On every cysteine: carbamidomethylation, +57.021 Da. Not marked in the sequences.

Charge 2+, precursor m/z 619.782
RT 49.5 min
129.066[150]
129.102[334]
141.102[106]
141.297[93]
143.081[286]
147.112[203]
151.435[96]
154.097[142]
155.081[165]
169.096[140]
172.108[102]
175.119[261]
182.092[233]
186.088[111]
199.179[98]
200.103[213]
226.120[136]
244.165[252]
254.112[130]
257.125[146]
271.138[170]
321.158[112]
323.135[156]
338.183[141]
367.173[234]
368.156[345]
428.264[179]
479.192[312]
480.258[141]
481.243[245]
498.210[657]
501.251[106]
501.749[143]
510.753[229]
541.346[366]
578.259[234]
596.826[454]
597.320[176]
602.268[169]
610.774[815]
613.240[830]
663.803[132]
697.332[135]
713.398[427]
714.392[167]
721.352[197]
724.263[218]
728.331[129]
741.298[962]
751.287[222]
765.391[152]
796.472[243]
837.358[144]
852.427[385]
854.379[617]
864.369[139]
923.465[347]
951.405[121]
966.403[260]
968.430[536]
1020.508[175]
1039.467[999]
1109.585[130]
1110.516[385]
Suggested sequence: QAANLQDCYR, 99%
Modifications: only the fixed ones
Chemical formula: C50H79N17O18S
Calculated monoisotopic mass: 1237.5510 Da
Share of listed intensity explained: 54%
Cleavages seen: 9 of 9
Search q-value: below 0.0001
Protein: DNA mismatch repair protein Msh2 (MSH2, P43246)
Residues: 397-406
Neutral mass: 1237.549 Da
Order not shown by the fragments: none
Fragment matches: int AA 143.081, a2 172.108, y1 175.119, b2-H2O 182.092, int AN 186.088, b2 200.103, b3-NH3 254.112, int AAN 257.125, b3 271.138, y2-NH3 321.158, y2 338.183, b4-H2O 367.173, b4-NH3 368.156, b5-H2O 480.258, b5-NH3 481.243, y3 498.210, p-H2O++ 610.774, y4 613.240, y5-NH3 724.263, y5 741.298, y6-NH3 837.358, y6 854.379, y7-NH3 951.405, y7 968.430, y8 1039.467, y9 1110.516

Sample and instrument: The sample derives from Homo sapiens. The study asks how the antiviral protein viperin affects cholesterol biosynthesis and which proteins it binds. FLAG-tagged viperin or empty vector was expressed in HEK293T cells, and anti-FLAG immunoprecipitates were analysed by label-free proteomics in triplicate to define the viperin interactome. Protein cleavage by trypsin. Mass spectrometer: Orbitrap Fusion. Fragmentation method: HCD.